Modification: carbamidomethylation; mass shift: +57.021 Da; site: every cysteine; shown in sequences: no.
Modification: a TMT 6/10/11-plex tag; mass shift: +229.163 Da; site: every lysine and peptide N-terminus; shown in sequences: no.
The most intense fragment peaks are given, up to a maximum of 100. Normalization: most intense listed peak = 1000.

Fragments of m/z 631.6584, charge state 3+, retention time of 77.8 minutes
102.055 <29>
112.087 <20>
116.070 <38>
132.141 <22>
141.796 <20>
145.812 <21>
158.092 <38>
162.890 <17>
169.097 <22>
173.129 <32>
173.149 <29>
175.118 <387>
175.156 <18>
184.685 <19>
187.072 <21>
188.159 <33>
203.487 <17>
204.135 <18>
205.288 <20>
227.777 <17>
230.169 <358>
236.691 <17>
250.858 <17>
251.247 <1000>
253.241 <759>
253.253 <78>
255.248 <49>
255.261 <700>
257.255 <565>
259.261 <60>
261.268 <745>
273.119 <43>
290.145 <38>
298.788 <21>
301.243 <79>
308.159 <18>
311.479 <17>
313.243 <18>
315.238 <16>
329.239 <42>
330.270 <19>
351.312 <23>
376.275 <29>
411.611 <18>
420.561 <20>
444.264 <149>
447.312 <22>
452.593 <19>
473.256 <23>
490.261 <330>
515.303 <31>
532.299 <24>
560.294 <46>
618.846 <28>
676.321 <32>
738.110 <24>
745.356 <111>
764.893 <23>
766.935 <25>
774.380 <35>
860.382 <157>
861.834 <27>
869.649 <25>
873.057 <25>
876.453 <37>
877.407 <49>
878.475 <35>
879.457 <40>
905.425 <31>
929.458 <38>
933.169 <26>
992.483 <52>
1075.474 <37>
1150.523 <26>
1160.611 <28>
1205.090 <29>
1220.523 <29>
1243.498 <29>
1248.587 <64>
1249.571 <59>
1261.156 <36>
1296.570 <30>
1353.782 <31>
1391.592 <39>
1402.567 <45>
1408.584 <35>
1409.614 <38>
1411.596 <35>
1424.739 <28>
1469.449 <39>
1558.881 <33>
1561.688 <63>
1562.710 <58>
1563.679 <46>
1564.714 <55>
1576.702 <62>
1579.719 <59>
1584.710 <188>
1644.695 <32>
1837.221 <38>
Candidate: VDADDDKADSIDR
Probability: 99%
Next best: none
Formula: C72[13C]8H131N19[15N]2O31; Error: +0.3 ppm; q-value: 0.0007; Neutral mass: 1891.953 Da
Labelled peaks:
175.118 y1
230.169 cleaved tag
490.261 y4
860.382 b6
444.264 b2
745.356 b5
301.243 a1
1564.714 y12
273.119 y2-NH3
329.239 b1
290.145 y2
158.092 y1-NH3
676.321 y6
515.303 b3
112.087 imm(R-NH3)

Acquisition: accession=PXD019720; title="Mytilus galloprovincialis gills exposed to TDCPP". Organism(s): Mytilus galloprovincialis. Conditions of this sample: run type: fraction series; material: gills; mixed conditions: control, solvent control (acetone) and TDCPP 10 µg/L at 7 and 28 days; extract: high pH reversed-phase peptide fraction; fraction: fraction 1. Enzyme: trypsin. Acquired on LTQ Orbitrap Elite.